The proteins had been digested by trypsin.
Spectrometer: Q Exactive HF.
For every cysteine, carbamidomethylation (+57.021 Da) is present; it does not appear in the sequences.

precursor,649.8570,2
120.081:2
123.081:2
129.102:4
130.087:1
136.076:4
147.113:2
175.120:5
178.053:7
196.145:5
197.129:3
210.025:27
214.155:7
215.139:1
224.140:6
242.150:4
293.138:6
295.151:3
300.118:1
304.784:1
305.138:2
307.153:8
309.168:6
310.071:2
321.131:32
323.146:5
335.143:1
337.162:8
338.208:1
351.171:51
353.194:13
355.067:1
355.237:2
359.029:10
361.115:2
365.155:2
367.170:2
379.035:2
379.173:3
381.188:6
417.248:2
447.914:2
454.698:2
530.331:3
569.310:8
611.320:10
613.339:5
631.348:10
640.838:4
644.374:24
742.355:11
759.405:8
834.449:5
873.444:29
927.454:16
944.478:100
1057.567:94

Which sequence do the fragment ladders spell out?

Precursor m/z 649.8570 at 2+ works out to 1297.699 Da neutral mass.

y ladder from the C-terminus, baseline water + proton = 19.018:
y1 175.120: +156.102 = R
y3 417.248: +242.128 = a gap consistent with E + L/I, or K + N
y4 530.331: +113.083 = L/I
y5 644.374: +114.043 = N
y6 759.405: +115.031 = D
y7 873.444: +114.039 = N
y8 944.478: +71.034 = A
y9 1057.567: +113.089 = L/I
From the last y ion to the intact peptide (MH+): 241.14 = a gap consistent with L/I + Q

b series read N-terminus first; origin at a proton (1.007):
b2 242.150: +241.143 = a gap consistent with L/I + Q
b3 355.237: +113.087 = L/I

Partial sequence: [241.143]LANDNL[242.128]R. I and L are not distinguished.

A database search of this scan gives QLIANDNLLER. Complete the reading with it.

241.143 = QL (calculated 241.143)
242.128 = LE (calculated 242.127)
Peptide mass: 1297.699 Da (calculated).

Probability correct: 0.99
Interpreted peaks:
* 175.120 = y1+
* 214.155 = a2+
* 224.140 = b2-H2O+
* 242.150 = b2+
* 338.208 = b3-NH3+
* 355.237 = b3+
* 417.248 = y3+
* 530.331 = y4+
* 644.374 = y5+
* 759.405 = y6+
* 873.444 = y7+
* 927.454 = y8-NH3+
* 944.478 = y8+
* 1057.567 = y9+